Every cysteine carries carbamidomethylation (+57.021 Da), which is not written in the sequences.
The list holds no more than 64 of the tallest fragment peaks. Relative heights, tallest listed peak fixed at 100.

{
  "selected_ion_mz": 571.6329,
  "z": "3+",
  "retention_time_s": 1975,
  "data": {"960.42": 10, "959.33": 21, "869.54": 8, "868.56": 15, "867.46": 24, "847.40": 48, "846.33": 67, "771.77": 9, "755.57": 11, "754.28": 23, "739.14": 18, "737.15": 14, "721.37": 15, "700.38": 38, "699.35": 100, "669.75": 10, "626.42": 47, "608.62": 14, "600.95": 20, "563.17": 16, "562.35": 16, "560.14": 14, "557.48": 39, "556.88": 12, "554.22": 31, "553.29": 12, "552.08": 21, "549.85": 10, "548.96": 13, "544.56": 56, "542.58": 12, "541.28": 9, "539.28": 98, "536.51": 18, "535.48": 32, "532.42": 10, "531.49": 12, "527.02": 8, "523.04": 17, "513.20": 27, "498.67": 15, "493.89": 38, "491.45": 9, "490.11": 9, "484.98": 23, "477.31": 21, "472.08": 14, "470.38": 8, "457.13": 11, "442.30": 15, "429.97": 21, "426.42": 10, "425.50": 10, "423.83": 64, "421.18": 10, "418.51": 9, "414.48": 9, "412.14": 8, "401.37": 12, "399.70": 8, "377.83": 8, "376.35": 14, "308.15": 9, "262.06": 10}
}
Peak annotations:
699.35  y5
539.28  y4
846.33  y6
423.83  y6^2
544.56  y8^2
626.42  b6
700.38  y5 M+1
513.20  b5
867.46  b8
754.28  b7
959.33  y7
600.95  y9^2
868.56  b8 M+1
442.30  b4
376.35  y3
262.06  y2
960.42  y7 M+1
377.83  b7^2
Candidate peptides:
  LKEAALQIFCYNSR - 99%
PTMs: only the fixed ones; Molecular formula: C76H121N21O22S; Matched intensity: 48%; Bond coverage: 9 of 13; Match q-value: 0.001; Protein: Eukaryotic translation initiation factor 3 subunit 8, putative (Tb10.6k15.2220, Q38AD5); Position in protein: 600-613; Organism: Trypanosoma brucei; Measured neutral mass: 1711.877 Da; Order not fixed by the main ion series: L1-A4, S13-R14

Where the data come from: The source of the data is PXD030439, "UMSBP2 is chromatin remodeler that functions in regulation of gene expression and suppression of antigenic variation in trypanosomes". Sample from Trypanosoma brucei. The sample: material: cell lysate; treatment: affinity pull-down with TbUMSBP2 bait; extract: high-salt eluate, SDS-PAGE gel band, tryptic digest. The proteins were cleaved with trypsin. The peptide ions were fragmented by CID; the mass spectrometer was LTQ Orbitrap. Fragment masses are of low resolution, good to about 0.5 m/z.